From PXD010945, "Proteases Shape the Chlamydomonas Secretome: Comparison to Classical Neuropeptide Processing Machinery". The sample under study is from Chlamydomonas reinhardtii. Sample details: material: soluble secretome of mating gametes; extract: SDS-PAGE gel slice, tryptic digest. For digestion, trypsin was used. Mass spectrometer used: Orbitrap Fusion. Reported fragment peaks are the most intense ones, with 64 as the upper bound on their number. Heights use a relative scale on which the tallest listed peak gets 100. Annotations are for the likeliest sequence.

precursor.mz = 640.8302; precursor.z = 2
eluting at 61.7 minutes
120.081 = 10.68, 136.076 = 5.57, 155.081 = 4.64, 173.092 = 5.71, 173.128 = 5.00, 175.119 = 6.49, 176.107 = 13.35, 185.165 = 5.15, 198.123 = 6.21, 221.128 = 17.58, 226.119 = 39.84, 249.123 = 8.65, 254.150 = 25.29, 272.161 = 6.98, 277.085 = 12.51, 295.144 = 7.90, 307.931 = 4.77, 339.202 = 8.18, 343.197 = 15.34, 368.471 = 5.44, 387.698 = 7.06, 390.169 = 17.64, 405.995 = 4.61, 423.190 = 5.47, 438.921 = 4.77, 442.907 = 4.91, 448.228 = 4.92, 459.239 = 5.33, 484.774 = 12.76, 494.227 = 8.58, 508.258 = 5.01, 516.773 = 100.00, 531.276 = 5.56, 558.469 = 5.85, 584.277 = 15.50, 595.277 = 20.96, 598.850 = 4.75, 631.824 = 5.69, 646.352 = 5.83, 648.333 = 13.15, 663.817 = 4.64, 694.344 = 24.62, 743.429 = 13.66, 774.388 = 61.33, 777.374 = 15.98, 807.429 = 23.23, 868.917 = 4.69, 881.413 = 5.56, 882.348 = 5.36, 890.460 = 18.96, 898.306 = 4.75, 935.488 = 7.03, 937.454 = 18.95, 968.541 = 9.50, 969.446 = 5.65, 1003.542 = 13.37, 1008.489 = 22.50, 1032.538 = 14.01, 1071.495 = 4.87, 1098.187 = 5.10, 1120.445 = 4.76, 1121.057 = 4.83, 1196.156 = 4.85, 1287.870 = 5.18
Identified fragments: y3 +M(ox)EK (423.190) | y4 +A (494.227) | y5 +T (595.277) | y6 +V (694.344) | y7 +L (807.429) | y8 +Q (935.488) | y9 +P (1032.538) | y9++ (516.773) | b2 +FT (249.123) | y5-CH4SO (531.276) | y7-CH4SO (743.429) | y8-H2O++ (459.239) | y9-CH4SO (968.541) | y9-CH4SO++ (484.774) | y9-NH3++ (508.258) | a2 (221.128) | parent-H2O++ (631.824) | int VTA-H2O (254.150) | int VTA (272.161) | int PQL (339.202) | imm. F (120.081)
Putative IDs:
* FTPQLVTAM(ox)EK 0.99
PTMs: oxidation on M9; Calculated monoisotopic mass: 1279.6482 Da; Share of listed intensity explained: 44%; Cleavages seen: 7 of 10; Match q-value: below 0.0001; Source protein: Thioredoxin domain-containing protein (CHLRE_02g093750v5, A0A2K3E1G0); Location: 228-238; Order taken from the database: F1-T2, M9-K11